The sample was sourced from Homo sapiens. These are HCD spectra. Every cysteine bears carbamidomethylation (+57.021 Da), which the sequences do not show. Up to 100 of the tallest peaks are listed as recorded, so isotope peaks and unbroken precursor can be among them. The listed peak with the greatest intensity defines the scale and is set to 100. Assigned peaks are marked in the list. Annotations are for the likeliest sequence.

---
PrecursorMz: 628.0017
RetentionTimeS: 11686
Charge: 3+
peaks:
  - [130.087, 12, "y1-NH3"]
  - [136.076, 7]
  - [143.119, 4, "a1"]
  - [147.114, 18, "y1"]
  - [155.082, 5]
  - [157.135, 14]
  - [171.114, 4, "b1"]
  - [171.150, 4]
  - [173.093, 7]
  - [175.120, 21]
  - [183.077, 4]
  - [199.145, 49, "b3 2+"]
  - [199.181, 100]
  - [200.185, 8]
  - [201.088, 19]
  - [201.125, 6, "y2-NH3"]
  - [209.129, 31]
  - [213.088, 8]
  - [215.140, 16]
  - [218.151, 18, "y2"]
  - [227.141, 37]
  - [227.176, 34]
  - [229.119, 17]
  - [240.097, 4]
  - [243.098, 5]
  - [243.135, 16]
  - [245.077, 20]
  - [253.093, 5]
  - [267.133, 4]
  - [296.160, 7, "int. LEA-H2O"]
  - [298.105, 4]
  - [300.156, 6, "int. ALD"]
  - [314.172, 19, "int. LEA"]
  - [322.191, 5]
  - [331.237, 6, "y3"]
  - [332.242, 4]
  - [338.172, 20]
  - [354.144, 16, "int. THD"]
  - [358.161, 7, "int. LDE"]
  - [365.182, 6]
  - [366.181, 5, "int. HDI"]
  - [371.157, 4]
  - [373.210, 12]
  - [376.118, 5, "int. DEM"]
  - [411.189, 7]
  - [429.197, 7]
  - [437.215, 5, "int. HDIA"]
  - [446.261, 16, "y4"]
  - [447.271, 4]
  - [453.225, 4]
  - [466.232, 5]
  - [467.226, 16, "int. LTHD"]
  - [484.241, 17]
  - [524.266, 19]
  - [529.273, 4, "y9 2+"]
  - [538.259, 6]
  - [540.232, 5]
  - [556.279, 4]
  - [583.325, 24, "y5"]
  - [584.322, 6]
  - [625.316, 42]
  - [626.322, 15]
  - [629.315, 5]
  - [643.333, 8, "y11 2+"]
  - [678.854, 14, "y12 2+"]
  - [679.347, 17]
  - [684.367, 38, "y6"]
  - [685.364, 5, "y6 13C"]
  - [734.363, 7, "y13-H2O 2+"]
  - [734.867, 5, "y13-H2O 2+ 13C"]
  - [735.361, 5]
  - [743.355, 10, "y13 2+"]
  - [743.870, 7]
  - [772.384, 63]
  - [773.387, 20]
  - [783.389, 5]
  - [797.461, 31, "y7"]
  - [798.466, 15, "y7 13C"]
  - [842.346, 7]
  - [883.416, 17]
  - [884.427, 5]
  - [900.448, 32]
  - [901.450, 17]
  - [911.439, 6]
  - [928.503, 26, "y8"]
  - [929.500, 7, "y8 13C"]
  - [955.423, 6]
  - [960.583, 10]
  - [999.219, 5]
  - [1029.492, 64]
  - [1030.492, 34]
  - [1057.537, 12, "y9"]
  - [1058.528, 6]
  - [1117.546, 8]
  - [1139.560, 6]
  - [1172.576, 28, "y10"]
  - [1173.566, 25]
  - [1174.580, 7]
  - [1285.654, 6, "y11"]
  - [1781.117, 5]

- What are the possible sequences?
  (ac)-KLLEALDEMLTHDIAK
Confidence: 90%

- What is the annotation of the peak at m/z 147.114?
  m/z 147.114 is assigned as y1, that is, the last residue (K), charge 1+.

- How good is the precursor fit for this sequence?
  Theoretical m/z = 628.0045, thus error = -4.5 ppm.